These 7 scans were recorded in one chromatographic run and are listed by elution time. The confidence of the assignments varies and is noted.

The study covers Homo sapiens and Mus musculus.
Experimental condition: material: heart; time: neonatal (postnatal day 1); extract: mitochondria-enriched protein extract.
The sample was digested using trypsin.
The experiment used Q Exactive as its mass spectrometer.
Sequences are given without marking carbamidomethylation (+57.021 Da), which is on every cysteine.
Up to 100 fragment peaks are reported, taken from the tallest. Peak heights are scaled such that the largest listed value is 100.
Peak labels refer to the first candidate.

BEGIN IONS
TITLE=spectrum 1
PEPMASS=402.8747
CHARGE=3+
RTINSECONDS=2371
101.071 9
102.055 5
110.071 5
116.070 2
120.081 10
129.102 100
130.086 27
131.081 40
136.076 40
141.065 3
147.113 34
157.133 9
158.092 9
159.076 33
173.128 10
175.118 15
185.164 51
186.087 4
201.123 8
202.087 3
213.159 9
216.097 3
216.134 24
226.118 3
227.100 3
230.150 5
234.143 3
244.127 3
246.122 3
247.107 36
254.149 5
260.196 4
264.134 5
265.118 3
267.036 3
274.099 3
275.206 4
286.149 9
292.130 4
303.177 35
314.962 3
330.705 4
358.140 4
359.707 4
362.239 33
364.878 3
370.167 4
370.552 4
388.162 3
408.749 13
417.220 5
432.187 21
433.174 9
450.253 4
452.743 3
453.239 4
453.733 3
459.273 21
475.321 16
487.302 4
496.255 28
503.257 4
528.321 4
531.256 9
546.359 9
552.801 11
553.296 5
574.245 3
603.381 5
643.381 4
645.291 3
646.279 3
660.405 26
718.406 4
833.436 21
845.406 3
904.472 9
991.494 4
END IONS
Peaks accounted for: 147.11 is y1 +K, 904.47 is y8, 452.74 is y8++, 496.26 is y9++ +S, 553.30 is y10++ +N, 216.10 is b2 +TN, 129.10 is y1-H2O, 130.09 is y1-NH3, 101.07 is imm(Q), 120.08 is imm(F)
Leading candidate: TNSQFLSGPQK
Probability: 0.45

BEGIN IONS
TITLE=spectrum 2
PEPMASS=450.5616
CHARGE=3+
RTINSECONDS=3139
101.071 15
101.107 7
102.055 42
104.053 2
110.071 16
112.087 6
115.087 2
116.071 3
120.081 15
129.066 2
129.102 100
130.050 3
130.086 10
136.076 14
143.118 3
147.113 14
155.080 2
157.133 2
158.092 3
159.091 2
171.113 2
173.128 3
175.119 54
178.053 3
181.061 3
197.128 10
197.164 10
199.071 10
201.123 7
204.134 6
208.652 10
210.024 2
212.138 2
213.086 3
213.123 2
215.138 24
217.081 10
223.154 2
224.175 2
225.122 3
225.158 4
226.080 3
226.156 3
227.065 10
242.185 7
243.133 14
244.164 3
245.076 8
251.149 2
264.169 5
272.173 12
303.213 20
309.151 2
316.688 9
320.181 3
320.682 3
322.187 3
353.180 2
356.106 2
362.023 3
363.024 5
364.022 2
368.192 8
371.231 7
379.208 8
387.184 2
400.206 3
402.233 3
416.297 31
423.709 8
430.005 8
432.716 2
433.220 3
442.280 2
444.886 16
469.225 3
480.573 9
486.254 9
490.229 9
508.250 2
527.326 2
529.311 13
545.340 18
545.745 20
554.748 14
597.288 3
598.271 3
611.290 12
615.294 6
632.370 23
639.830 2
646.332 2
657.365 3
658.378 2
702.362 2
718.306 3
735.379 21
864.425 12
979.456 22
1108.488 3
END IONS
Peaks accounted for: 147.11 is y1 +K, 204.13 is y2 +G, 735.38 is y6, 368.19 is y6++, 864.43 is y7 +E, 432.72 is y7++, 486.25 is b4, 615.29 is b5 +E, 129.10 is y1-H2O, 130.09 is y1-NH3, 423.71 is y7-H2O++, 469.23 is b4-NH3, 597.29 is b5-H2O, 598.27 is b5-NH3, 102.06 is a1, 444.89 is p-NH3+++, 101.07 is imm(Q), 101.11 is imm(K), 120.08 is imm(F)
Leading candidate: EKDIEQQFQGK
Probability: 0.80

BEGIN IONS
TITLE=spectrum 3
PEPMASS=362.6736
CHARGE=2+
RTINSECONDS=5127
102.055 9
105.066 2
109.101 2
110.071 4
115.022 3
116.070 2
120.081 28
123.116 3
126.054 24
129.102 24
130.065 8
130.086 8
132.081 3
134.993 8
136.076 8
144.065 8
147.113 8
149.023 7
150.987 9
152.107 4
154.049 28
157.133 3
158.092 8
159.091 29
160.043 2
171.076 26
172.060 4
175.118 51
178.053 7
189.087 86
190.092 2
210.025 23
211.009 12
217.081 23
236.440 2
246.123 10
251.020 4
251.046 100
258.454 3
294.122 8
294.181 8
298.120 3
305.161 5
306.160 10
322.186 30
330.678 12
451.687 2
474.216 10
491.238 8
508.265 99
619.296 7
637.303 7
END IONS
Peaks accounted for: 147.11 is y1 +K, 189.09 is b2 +TS, 129.10 is y1-H2O, 130.09 is y1-NH3, 171.08 is b2-H2O, 190.09 is b2 isotope
Leading candidate: TSTNSSK
Probability: 0.70

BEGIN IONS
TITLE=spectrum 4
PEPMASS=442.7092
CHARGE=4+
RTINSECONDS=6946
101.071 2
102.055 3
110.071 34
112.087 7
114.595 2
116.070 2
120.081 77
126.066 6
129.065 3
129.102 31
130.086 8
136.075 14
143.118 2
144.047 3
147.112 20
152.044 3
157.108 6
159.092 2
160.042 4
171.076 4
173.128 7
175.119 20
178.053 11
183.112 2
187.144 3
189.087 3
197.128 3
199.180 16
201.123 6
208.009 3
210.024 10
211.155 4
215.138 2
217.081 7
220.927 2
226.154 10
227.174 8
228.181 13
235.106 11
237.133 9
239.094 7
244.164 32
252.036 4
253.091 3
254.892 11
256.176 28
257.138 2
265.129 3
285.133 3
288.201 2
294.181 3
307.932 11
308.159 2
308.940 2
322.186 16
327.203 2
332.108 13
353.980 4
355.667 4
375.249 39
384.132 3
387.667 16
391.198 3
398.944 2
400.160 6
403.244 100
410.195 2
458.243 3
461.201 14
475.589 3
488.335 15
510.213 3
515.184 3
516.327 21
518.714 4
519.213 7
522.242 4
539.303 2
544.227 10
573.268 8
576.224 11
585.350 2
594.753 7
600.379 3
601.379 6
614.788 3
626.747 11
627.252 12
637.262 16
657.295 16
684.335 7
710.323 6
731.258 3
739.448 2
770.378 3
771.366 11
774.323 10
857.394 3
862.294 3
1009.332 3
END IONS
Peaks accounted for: 147.11 is y1 +K, 244.16 is y2 +P, 391.20 is y3 +M[+15.9949], 522.24 is y4 +M, 637.26 is y5 +D, 774.32 is y6 +H, 387.67 is y6++, 461.20 is y7++ +F, 518.71 is y8++ +D, 576.22 is y9++ +D, 626.75 is y10++ +T, 256.18 is b2 +RV, 403.24 is b3 +F, 516.33 is b4 +I, 129.10 is y1-H2O, 130.09 is y1-NH3, 226.15 is y2-H2O, 327.20 is y3-CH4SO, 458.24 is y4-CH4SO, 573.27 is y5-CH4SO, 710.32 is y6-CH4SO, 355.67 is y6-CH4SO++, 857.39 is y7-CH4SO, 544.23 is y9-CH4SO++, 594.75 is y10-CH4SO++, 120.08 is b2-NH3++, 614.79 is b10-H2O++, 228.18 is a2, 375.25 is a3, 488.34 is a4, 187.14 is internal-IT-CO, 189.09 is internal-TD-CO, 197.13 is internal-IT-H2O, 215.14 is internal-IT, 217.08 is internal-TD, 253.09 is internal-HD, 257.14 is internal-FH-CO, 285.13 is internal-FH, 332.11 is internal-TDD, 384.13 is internal-HDM, 400.16 is internal-DFH, 515.18 is internal-DDFH, 110.07 is imm(H), 112.09 is imm(R-NH3), 627.25 is y10++ isotope
Leading candidate: RVFITDDFHDMM[+15.9949]PK
Probability: 0.80
Also possible: RVFITDDFHDM[+15.9949]MPK 0.15
Same sequence; the site is what is uncertain.

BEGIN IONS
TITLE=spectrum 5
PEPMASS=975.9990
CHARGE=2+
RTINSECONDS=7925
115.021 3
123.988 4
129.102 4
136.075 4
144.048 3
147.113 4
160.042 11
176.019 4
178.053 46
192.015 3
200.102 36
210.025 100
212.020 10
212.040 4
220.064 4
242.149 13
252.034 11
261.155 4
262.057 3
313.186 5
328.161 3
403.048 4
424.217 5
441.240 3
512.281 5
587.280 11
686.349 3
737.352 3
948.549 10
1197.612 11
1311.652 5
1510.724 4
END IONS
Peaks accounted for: 147.11 is y1 +K, 261.16 is y2 +N, 424.22 is y3 +Y, 587.28 is y4 +Y, 686.35 is y5 +V, 1197.61 is y10, 1311.65 is y11 +N, 200.10 is b2 +AQ, 313.19 is b3 +I, 441.24 is b4 +Q, 512.28 is b5 +A, 129.10 is y1-H2O, 737.35 is b7-NH3, 328.16 is internal-QAQ, 136.08 is imm(Y)
Leading candidate: AQIQAQNPSIDVVYYNK
Probability: 0.99

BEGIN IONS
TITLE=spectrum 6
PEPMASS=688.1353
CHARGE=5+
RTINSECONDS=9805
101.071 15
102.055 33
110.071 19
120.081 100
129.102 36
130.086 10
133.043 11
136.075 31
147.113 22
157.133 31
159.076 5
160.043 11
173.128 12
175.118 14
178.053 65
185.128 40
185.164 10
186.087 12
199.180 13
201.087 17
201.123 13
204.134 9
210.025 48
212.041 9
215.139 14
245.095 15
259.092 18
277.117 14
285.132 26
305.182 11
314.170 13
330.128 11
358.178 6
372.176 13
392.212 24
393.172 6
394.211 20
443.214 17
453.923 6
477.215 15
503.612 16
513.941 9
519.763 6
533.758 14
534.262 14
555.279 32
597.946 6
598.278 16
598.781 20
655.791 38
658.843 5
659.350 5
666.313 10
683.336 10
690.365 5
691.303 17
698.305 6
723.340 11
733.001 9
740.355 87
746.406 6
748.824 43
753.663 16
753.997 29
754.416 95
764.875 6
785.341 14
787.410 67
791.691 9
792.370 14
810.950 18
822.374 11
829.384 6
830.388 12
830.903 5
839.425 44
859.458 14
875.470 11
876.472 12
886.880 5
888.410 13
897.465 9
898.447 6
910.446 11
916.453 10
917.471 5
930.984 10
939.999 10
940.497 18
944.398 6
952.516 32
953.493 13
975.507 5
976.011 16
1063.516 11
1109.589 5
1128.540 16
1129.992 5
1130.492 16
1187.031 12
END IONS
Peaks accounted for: 147.11 is y1 +K, 204.13 is y2 +G, 305.18 is y3 +T, 392.21 is y4 +S, 555.28 is y5 +Y, 683.34 is y6 +Q, 740.36 is y7 +G, 839.43 is y8 +V, 952.52 is y9 +L, 897.47 is y16++, 285.13 is b2 +FH, 698.31 is b5 +EFH, 785.34 is b6 +S, 393.17 is b6++, 477.22 is b8++ +PA, 533.76 is b9++ +L, 598.28 is b10++ +E, 655.79 is b11++ +D, 691.30 is b12++ +A, 748.82 is b13++ +D, 886.88 is b15++ +FE, 1129.99 is b19++, 753.66 is b19+++, 129.10 is y1-H2O, 130.09 is y1-NH3, 666.31 is y6-NH3, 723.34 is y7-NH3, 314.17 is internal-ALE, 358.18 is internal-PM[+15.9949]I, 101.07 is imm(Q), 102.06 is imm(E), 110.07 is imm(H), 120.08 is imm(F), 136.08 is imm(Y), 534.26 is b9++ isotope, 598.78 is b10++ isotope, 754.00 is b19+++ isotope
Leading candidate: FHEFHSPALEDADFENKPM[+15.9949]ILLVGQYSTGK
Probability: 0.99

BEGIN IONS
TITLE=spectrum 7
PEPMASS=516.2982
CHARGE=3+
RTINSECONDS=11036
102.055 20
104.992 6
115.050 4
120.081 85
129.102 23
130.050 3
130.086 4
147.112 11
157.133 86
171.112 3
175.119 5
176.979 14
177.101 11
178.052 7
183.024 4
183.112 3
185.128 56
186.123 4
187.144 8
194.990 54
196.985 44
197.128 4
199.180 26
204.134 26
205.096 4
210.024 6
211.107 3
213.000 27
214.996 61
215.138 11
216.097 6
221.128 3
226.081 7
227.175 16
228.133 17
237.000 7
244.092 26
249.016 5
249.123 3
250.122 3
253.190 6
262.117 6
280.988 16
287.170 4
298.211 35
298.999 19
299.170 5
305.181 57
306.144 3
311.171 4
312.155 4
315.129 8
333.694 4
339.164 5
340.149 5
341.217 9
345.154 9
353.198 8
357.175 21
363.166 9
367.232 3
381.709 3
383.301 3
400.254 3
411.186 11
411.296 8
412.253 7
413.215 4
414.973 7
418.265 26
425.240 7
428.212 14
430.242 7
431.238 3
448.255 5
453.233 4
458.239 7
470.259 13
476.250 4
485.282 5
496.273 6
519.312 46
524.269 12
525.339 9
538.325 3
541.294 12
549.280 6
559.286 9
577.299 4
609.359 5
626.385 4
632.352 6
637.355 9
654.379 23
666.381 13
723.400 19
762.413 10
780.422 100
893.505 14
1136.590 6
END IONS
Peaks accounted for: 147.11 is y1 +K, 204.13 is y2 +G, 305.18 is y3 +T, 418.27 is y4 +I, 519.31 is y5 +T, 666.38 is y6 +F, 333.69 is y6++, 723.40 is y7 +G, 780.42 is y8 +G, 893.51 is y9 +L, 1136.59 is y11 +NE, 185.13 is b2 +AL, 298.21 is b3 +L, 411.30 is b4 +L, 525.34 is b5 +N, 654.38 is b6 +E, 129.10 is y1-H2O, 130.09 is y1-NH3, 186.12 is y2-H2O, 287.17 is y3-H2O, 400.25 is y4-H2O, 353.20 is y7-H2O++, 762.41 is y8-H2O, 381.71 is y8-H2O++, 637.36 is b6-NH3, 157.13 is a2, 383.30 is a4, 626.39 is a6, 115.05 is internal-GG, 171.11 is internal-LG, 177.10 is internal-GF-CO, 187.14 is internal-TI-CO, 197.13 is internal-TI-H2O, 199.18 is internal-LL-CO, 205.10 is internal-GF, 215.14 is internal-TI, 216.10 is internal-NE-CO, 221.13 is internal-FT-CO, 226.08 is internal-NE-H2O, 227.18 is internal-LL, 228.13 is internal-LN, 244.09 is internal-NE, 249.12 is internal-FT, 262.12 is internal-GGF, 306.14 is internal-GFT, 339.16 is internal-LNE-H2O, 341.22 is internal-LLN, 357.18 is internal-LNE, 363.17 is internal-GGFT, 470.26 is internal-LLNE, 102.06 is imm(E), 120.08 is imm(F)
Leading candidate: ALLLNELGGFTITGK
Probability: 0.50
Also possible: ALLLNELGGFTLTGK 0.50
Leucine and isoleucine cannot be told apart here.